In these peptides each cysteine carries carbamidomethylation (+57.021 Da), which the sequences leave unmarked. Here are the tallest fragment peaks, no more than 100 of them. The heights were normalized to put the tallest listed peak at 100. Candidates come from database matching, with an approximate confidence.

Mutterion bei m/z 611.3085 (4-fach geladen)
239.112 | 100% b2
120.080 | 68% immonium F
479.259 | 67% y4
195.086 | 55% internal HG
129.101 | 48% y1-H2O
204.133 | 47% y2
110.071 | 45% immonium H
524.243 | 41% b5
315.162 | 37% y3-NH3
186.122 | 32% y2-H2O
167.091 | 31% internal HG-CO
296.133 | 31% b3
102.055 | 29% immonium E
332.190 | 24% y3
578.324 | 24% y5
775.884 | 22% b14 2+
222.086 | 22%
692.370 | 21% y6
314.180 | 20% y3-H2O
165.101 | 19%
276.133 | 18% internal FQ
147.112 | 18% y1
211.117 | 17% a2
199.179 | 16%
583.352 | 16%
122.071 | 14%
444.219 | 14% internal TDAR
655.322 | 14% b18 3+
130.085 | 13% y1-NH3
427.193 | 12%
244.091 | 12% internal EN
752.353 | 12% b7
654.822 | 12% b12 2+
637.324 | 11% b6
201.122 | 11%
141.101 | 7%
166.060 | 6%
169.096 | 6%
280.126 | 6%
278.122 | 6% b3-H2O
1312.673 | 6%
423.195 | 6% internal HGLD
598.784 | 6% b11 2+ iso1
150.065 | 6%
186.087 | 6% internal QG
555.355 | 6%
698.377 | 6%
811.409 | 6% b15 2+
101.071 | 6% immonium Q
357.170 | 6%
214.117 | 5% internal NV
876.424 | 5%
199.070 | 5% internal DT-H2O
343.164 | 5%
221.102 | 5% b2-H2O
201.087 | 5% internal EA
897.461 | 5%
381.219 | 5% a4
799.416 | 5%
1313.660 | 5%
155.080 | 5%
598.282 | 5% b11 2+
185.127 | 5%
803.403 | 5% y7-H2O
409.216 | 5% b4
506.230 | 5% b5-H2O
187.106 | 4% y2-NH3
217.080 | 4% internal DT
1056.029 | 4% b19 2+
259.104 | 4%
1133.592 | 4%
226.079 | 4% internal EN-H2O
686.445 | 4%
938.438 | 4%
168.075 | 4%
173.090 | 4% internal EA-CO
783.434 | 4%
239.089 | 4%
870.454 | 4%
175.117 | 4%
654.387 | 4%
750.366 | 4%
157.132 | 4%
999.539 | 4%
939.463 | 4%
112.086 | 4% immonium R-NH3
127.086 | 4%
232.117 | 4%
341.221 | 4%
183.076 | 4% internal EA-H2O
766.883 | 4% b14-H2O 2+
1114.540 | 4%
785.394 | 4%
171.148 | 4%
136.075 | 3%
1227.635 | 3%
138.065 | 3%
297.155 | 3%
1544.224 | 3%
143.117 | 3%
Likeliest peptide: THGLDLDTDARLIEAENVFQGK (0.99)
PTMs: none; Chemical formula: C105H168N30O37; Calculated monoisotopic mass: 2441.2187 Da; Precursor mass error: -5.6 ppm; Explained intensity: 77%; Bond coverage: 16 of 21; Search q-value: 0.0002; Protein: Phosphoglycerate mutase (SCO4470, Q9F2R9); Residues: 81-102; Organism: Streptomyces coelicolor; Observed mass: 2441.205 Da

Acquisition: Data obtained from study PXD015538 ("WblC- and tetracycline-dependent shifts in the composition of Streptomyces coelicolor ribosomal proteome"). Source organism: Streptomyces coelicolor A3(2). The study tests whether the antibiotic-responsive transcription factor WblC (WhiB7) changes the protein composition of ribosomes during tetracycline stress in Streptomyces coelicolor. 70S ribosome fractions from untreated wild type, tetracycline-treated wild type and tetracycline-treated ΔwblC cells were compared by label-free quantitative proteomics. Conditions of this sample: strain: A3(2); material: 70S ribosome fraction; genotype: wild type; treatment: untreated. Proteins were cut into peptides with trypsin. The measurements used Q Exactive as the mass spectrometer and HCD for fragmentation.